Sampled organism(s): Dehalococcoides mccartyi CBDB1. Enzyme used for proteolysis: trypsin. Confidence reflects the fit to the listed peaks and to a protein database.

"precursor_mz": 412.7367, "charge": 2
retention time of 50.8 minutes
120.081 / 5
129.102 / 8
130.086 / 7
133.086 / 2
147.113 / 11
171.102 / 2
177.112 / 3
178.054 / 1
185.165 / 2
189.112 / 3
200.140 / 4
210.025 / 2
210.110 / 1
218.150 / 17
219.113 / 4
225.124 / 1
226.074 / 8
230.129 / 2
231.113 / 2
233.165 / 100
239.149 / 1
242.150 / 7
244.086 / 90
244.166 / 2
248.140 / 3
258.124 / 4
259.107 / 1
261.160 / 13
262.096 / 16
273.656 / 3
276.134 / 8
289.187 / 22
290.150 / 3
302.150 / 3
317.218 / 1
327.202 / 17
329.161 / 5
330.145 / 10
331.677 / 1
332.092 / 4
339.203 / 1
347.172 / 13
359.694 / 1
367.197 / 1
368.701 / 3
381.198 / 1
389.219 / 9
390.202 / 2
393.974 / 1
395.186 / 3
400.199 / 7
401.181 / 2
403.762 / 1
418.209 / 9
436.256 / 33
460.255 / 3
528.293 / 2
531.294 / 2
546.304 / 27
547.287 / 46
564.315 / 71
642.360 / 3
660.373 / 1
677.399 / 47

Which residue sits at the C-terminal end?
Lysine, K.

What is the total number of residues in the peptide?
Residue count: 7.

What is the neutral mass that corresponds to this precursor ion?
With 1.00728 as the proton mass, (m/z − 1.00728) × 2 = 823.459 Da.

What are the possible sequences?
- FLQFAAK 99%

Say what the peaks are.
233.17  a(2)
564.32  y(5)
677.40  y(6)
547.29  y(5)-NH3
436.26  y(4)
289.19  y(3)
218.15  y(2)
347.17  internal QFA
261.16  b(2)
147.11  y(1)
418.21  internal QFAA
389.22  b(3)
129.10  y(1)-H2O
276.13  internal QF
242.15  internal LQ
130.09  y(1)-NH3
120.08  imm. F
219.11  internal FA
200.14  y(2)-H2O
248.14  internal QF-CO
460.26  internal LQFA
290.15  internal FAA
339.20  y(6) 2+
660.37  y(6)-NH3

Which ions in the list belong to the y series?
y1, y2, y3, y4, y5 and y6.

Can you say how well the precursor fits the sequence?
The theoretical m/z is 412.7369, which gives an error of -0.5 ppm.

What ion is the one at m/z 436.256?
That peak, m/z 436.256, is y(4): the last 4 residues (FAAK), charge 1+.

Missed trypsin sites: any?
There are none.